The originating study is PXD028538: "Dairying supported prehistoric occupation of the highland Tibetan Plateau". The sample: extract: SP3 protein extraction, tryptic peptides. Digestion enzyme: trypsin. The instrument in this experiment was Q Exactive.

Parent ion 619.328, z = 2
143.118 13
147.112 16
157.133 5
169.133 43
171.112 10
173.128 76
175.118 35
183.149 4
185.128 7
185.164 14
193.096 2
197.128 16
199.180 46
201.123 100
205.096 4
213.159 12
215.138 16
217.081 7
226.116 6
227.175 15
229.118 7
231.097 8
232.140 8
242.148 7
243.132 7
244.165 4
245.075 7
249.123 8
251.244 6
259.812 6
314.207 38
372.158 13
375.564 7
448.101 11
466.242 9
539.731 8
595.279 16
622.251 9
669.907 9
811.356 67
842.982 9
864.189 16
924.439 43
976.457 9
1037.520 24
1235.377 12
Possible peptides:
* TVLITDEYAGR (prob. 99%)
Calculated monoisotopic mass: 1236.6350 Da
Bond coverage: 7 of 10
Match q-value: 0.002
Measured neutral mass: 1236.641 Da
Interpreted peaks: a2+ = 173.13, y1+ = 175.12, internal VL-CO = 185.16, internal IT-H2O = 197.13, internal LI-CO = 199.18, b2+ = 201.12, internal VL = 213.16, internal IT = 215.14, internal TD = 217.08, internal LI = 227.18, y2+ = 232.14, internal DE = 245.08, b3+ = 314.21, y4+ = 466.24, y5+ = 595.28, y7+ = 811.36, y8+ = 924.44, y9+ = 1037.52